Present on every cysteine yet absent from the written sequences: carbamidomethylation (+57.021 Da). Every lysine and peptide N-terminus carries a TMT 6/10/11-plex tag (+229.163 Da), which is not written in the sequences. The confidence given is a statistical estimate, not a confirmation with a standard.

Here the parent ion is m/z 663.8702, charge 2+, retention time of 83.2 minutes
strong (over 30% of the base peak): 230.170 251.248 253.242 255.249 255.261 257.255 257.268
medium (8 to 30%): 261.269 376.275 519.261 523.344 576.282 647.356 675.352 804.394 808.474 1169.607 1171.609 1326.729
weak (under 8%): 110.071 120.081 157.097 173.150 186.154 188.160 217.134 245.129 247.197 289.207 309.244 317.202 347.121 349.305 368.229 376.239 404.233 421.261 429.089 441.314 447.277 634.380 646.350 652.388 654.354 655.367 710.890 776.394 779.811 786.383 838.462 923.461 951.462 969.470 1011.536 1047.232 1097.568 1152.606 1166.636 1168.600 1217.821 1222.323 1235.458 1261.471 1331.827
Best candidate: SSN[+0.9840]GVEFK - 0.99
Chemical formula: C53[13C]8H97N11[15N]2O19
Intensity explained: 32%
Cleavages seen: 7 of 7
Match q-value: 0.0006
Precursor neutral mass: 1325.726 Da
Order not fixed by the main ion series: none
Ion assignments: 120.081 [imm(F)], 230.170 [intact tag], 289.207 [a1+], 317.202 [b1+], 376.239 [a2+], 376.275 [y1+], 404.233 [b2+], 519.261 [b3+], 523.344 [y2+], 576.282 [b4+], 634.380 [y3-H2O+], 647.356 [a5+], 652.388 [y3+], 675.352 [b5+], 776.394 [a6+], 786.383 [b6-H2O+], 804.394 [b6+], 808.474 [y5+], 923.461 [a7+], 951.462 [b7+], 1326.729 [precursor+]

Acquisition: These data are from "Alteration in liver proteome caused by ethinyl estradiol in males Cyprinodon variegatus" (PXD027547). The biological material was derived from Cyprinodon variegatus. The proteins had been digested by trypsin. MS instrument: LTQ Orbitrap Elite.